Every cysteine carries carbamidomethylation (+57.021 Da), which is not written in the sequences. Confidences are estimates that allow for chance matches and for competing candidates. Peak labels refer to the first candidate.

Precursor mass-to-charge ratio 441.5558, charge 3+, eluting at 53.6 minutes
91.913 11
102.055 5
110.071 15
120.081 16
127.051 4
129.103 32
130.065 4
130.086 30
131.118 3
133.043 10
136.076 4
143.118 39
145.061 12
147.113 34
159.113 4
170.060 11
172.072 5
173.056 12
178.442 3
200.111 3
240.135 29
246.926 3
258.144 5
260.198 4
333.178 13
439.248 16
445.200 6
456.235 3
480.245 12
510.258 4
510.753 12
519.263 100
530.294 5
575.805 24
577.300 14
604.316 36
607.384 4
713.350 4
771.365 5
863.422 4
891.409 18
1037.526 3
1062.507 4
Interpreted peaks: 102.06 = imm E | 120.08 = imm F | 129.10 = y1-H2O | 130.09 = y1-NH3 | 133.04 = imm C(cam) | 145.06 = a2 | 147.11 = y1 | 173.06 = b2 | 258.14 = a3 | 333.18 = y3 | 439.25 = y7^2 | 445.20 = int(CQR) | 480.25 = y4 | 510.26 = y8-H2O^2 | 510.75 = y8-NH3^2 | 519.26 = y8^2 | 575.81 = y9^2 | 604.32 = y10^2 | 1037.53 = y8
Candidate peptides:
  N[Deamidated]GICQRIFGEK 0.99
PTMs: deamidation on N1
Theoretical neutral mass: 1321.6449 Da
Precursor mass error: +0.5 ppm
Bonds covered: 7 of 10
Neutral mass: 1321.646 Da
Residues the ladder does not order: Q5-I7, G9-E10

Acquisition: Organism(s): Homo sapiens. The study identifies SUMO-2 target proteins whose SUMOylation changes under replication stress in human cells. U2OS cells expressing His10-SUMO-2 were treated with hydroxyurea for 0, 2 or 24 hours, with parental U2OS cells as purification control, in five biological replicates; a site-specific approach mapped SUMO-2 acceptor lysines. Conditions of this sample: strain: U2OS; treatment: hydroxyurea; time: 2 h; extract: His10-SUMO-2 conjugate purification (denaturing). Digested with trypsin. Fragmentation technique: HCD.